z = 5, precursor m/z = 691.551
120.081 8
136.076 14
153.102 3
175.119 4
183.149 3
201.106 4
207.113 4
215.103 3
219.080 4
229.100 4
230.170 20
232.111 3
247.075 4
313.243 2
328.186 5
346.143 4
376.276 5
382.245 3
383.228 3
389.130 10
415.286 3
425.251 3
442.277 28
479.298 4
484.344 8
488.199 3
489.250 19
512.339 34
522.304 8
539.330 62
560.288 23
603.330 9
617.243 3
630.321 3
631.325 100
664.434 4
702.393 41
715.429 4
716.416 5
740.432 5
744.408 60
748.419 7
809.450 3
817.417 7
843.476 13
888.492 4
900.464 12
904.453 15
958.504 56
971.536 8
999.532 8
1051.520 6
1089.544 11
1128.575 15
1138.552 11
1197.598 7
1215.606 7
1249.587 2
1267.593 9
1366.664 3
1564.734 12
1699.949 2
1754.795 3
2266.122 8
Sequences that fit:
* [TMT6plex]-SGDAAIVDMVPGK[TMT6plex]PMC[Carbamidomethyl]VESFSDYPPLGR (firm, 99%)
Modifications: a TMT 6/10/11-plex tag on the N-terminus, a TMT 6/10/11-plex tag on K13 and carbamidomethylation on C16 | Theoretical neutral mass: 3452.7184 Da | Bond coverage: 19 of 27 | Order taken from the database: S1-D3, P11-K13, P14-C16, P25-G27
Assignments: immonium F = 120.081; immonium Y = 136.076; y1 = 175.119; internal PM-CO = 201.106; internal VD = 215.103; internal DM-CO = 219.080; internal PM = 229.100; whole tag = 230.170; internal DM = 247.075; internal IVD = 328.186; internal VDM = 346.143; internal PMC[Carbamidomethyl] = 389.130; internal GK[TMT6plex] = 415.286; y4-NH3 = 425.251; y4 = 442.277; internal PMC[Carbamidomethyl]V = 488.199; b3 = 489.250; internal PGK[TMT6plex] = 512.339; y5-NH3 = 522.304; y5 = 539.330; b4 = 560.288; a5 = 603.330; internal PMC[Carbamidomethyl]VE = 617.243; b5 = 631.325; y6 = 702.393; a6 = 716.416; internal PGK[TMT6plex]PM = 740.432; b6 = 744.408; y7 = 817.417; b7 = 843.476; internal PGK[TMT6plex]PMC[Carbamidomethyl] = 900.464; y8 = 904.453; b8 = 958.504; y9 = 1051.520; b9 = 1089.544; y10 = 1138.552; y11-H2O = 1249.587; y11 = 1267.593; y12 = 1366.664; b13 = 1699.949; y15 = 1754.795; y18 = 2266.122

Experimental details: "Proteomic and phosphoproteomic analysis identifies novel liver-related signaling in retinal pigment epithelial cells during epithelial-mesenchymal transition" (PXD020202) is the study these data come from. The sample analysed here came from Homo sapiens. Sample details: strain: hiPSC-derived retinal pigment epithelium (from IMR-90 fibroblast iPSCs); material: cells. The protease here was trypsin. Instrument for these spectra: Q Exactive. Charge deconvolution was applied to those fragments whose charge was readable.